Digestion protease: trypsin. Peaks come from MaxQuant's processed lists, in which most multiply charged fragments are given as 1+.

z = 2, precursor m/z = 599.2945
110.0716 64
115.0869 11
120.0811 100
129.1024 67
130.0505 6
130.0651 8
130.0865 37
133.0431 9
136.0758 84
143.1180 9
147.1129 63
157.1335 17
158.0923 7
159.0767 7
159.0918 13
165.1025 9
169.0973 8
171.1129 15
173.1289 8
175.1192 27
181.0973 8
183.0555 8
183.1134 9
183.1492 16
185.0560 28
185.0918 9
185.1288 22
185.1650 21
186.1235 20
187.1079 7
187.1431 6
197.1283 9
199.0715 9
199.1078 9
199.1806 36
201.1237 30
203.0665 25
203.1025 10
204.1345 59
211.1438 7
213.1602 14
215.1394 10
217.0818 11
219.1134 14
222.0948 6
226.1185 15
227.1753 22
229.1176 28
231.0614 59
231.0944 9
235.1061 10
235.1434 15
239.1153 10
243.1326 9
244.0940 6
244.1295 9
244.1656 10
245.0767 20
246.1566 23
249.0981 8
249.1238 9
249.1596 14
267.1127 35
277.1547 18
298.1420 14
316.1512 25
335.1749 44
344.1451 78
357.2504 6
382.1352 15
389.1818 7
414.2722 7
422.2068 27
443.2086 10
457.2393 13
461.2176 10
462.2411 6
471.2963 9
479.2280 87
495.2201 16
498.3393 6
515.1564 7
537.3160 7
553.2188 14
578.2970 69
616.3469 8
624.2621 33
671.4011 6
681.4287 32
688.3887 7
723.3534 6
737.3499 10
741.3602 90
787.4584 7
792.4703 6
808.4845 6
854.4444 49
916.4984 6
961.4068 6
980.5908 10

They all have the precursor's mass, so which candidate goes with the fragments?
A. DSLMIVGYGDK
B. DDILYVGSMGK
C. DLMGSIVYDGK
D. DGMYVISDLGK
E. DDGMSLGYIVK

B

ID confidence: 0.99
Explained peaks: y1-H2O (129.1024), y1-NH3 (130.0865), immonium Y (136.0758), y1 (147.1129), y2-H2O (186.1235), y2-NH3 (187.1079), a2 (203.0665), y2 (204.1345), internal-VGS-H2O (226.1185), b2 (231.0614), internal-VGS (244.1295), a3 (316.1512), y3 (335.1749), b3 (344.1451), y4 (422.2068), y5-H2O (461.2176), y5 (479.2280), y6 (578.2970), y7-H2O (723.3534), y7 (741.3602), y8 (854.4444)